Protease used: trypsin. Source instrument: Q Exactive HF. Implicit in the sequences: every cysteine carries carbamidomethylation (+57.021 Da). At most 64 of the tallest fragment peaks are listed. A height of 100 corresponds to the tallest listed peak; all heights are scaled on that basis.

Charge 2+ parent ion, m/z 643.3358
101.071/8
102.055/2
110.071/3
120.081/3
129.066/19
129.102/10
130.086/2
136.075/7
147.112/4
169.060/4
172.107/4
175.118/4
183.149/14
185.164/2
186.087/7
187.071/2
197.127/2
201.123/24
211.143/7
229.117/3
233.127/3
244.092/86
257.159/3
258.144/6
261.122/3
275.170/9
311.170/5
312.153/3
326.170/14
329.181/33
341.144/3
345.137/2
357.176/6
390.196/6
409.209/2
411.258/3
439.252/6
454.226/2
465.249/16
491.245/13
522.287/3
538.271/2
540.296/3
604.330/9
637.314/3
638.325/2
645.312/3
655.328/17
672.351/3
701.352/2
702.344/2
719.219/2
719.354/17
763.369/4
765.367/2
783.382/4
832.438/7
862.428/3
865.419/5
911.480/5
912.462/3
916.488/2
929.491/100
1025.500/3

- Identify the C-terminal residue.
  K (lysine).

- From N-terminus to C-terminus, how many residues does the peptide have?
  12 residues in total.

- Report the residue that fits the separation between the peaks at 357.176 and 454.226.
  Between the peaks lies a gap of 97.050, matching proline (P), for which the residue mass is 97.053.

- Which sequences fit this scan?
  #1 GADIPIDITDQK: 99%

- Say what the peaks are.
  101.071 a2; 129.066 b2; 129.102 y1-H2O; 130.086 y1-NH3; 147.112 y1; 183.149 internal-IP-CO; 187.071 internal-AD; 201.123 internal-DI-CO; 211.143 internal-IP; 229.117 internal-DI; 244.092 b3; 257.159 y2-H2O; 258.144 y2-NH3; 275.170 y2; 326.170 internal-DIP; 329.181 a4; 345.137 internal-TDQ; 357.176 b4; 390.196 y3; 439.252 internal-DIPI; 454.226 b5; 465.249 y8^2+; 491.245 y4; 604.330 y5; 655.328 internal-PIDITD; 719.354 y6; 832.438 y7; 911.480 y8-H2O; 912.462 y8-NH3; 929.491 y8

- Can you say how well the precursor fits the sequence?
  The theoretical value, m/z 643.3353, yields a relative error of +0.7 ppm.